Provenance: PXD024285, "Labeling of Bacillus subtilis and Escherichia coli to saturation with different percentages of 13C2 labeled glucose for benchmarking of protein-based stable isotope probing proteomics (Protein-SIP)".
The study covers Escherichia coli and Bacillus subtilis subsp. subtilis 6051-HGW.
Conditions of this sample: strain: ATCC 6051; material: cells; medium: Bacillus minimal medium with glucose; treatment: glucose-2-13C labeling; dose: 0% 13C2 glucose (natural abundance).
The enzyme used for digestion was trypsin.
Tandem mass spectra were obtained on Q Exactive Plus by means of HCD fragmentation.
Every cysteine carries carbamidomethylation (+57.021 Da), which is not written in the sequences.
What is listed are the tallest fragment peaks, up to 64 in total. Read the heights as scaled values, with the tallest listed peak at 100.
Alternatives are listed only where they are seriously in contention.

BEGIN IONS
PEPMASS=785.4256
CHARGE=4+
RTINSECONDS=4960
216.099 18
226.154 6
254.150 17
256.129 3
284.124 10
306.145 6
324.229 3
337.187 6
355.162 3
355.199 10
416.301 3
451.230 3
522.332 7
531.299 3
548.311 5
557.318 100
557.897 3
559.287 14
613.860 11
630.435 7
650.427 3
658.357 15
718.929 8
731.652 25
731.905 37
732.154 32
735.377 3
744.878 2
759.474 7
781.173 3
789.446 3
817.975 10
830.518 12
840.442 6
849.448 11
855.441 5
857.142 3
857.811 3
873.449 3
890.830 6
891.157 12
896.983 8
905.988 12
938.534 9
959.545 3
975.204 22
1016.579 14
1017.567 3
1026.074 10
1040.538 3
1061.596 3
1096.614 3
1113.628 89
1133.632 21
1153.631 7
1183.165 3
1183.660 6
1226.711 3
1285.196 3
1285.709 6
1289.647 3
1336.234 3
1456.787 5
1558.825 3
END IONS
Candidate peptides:
- NTPGVTGFVGSAGSGSKPTPLLPGEAETILKR (confident)
PTMs: none
Intensity explained: 83%
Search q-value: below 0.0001
From protein: Transcription termination/antitermination protein NusG (nusG, Q06795)
Location: 81-112
Taxon: Bacillus subtilis
Observed mass: 3137.673 Da
Labelled peaks:
216.10,b2
226.15,int(KP)
254.15,int(PGV)
256.13,int(TPG)
284.12,int(PGE)
306.15,int(TGF)
324.23,int(PLL)
355.16,int(PGEA)
355.20,int(TPGV)
416.30,y3
451.23,b5-H2O
522.33,int(PTPLL)
548.31,y10-H2O++
557.32,y10++
559.29,int(PGVTGF)
613.86,y11++
630.44,y5
718.93,y13++
731.65,y30++++
731.91,y30++++ isotope
732.15,y30++++ 2nd isotope
759.47,y6
781.17,p-NH3++++
817.98,y15++
830.52,y7
855.44,b9-H2O
857.14,y26+++
873.45,b9
890.83,y27+++
891.16,y27+++ isotope
959.55,y8
975.20,y30+++
1016.58,y9
1017.57,y20-NH3++
1026.07,y20++
1061.60,y21++
1096.61,y10-NH3
1113.63,y10
1133.63,y23++
1183.17,y24++
1183.66,y24++ isotope
1226.71,y11
1285.20,y26++